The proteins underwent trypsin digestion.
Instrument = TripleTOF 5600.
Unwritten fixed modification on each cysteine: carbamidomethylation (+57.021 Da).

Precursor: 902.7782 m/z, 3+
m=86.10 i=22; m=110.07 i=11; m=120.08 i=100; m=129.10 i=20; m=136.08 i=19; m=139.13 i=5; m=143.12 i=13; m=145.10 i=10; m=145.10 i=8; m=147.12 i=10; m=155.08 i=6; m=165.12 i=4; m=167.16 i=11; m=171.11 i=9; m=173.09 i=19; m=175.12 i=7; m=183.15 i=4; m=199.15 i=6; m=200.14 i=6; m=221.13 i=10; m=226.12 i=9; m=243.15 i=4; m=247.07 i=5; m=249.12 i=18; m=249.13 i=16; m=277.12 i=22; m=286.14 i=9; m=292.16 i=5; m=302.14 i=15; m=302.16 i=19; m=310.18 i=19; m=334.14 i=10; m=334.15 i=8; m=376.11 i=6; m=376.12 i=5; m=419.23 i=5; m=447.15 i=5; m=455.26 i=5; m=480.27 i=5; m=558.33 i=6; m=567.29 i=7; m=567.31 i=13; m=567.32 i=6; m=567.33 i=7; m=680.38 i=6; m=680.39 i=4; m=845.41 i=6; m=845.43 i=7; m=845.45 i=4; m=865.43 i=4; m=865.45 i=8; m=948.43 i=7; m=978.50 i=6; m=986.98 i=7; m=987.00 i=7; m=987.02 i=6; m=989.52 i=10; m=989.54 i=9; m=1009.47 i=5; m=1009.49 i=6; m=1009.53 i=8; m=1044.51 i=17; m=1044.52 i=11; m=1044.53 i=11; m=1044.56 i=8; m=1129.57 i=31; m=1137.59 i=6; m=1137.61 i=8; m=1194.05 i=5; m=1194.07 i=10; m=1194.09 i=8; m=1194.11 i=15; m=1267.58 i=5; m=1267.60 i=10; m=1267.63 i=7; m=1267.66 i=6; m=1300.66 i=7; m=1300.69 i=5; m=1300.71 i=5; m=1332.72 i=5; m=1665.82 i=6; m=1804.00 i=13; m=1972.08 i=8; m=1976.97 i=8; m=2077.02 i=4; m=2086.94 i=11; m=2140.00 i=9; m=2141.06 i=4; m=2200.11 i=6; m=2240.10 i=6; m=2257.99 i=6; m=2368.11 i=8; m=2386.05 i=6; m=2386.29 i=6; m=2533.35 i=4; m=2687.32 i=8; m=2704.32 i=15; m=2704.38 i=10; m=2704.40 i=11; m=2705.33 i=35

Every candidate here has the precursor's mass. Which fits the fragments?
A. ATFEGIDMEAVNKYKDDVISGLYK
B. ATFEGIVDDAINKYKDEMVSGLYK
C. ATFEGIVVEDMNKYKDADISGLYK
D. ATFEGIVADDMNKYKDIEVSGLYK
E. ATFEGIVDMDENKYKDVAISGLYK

A, that is, ATFEGIDMEAVNKYKDDVISGLYK.

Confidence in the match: 99%
Ions assigned: L/I immonium = 86.10 | F immonium = 120.08 | y_1-H2O = 129.10 | Y immonium = 136.08 | a_2 = 145.10 | b_2-H2O = 155.08 | b_2 = 173.09 | int GID = 286.14 | a_3 = 292.16 | b_3-H2O = 302.14 | y_2 = 310.18 | int DMEA = 447.15 | y_4 = 480.27 | y_5 = 567.32 | y_6 = 680.39 | y_17-NH3++ = 978.50 | y_17++ = 987.00 | y_9 = 1009.53 | y_18++ = 1044.52 | y_20++ = 1129.57 | y_10 = 1137.61 | y_21++ = 1194.09 | y_22++ = 1267.63 | y_11 = 1300.69 | b_19 = 2140.00 | y_20-H2O = 2240.10